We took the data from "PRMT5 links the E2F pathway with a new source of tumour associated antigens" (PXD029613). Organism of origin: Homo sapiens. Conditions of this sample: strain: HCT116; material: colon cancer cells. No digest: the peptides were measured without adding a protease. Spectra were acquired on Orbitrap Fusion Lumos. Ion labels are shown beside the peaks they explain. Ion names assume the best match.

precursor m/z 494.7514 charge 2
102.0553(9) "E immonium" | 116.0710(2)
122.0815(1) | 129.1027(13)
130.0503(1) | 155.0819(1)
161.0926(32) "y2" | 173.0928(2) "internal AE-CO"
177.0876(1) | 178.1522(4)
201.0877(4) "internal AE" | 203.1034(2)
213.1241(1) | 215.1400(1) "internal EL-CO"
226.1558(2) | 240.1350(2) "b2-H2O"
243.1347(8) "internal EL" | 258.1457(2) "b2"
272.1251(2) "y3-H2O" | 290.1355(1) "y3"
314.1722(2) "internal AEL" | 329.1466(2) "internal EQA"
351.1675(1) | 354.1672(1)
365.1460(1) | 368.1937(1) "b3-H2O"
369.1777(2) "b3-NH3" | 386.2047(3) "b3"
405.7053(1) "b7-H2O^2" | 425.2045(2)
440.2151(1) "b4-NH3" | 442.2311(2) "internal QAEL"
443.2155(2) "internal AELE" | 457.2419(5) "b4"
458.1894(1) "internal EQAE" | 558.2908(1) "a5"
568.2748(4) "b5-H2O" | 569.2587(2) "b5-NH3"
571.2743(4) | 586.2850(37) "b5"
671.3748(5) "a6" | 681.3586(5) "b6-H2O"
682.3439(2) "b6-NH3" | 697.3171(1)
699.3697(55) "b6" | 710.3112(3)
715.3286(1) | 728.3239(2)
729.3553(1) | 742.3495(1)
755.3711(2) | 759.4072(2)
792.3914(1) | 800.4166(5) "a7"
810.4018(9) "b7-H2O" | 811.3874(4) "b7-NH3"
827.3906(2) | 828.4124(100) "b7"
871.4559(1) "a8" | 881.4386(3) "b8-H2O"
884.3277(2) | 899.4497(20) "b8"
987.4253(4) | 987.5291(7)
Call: KEQAELEAA (confident)
Calculated monoisotopic mass: 987.4873 Da | Precursor error: +1.0 ppm | Intensity explained: 83% | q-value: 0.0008 | Protein match: Plectin (PLEC, Q15149) | Residues: 2099-2107 | Species: Homo sapiens | Neutral mass: 987.488 Da | Order not shown by the fragments: K1-E2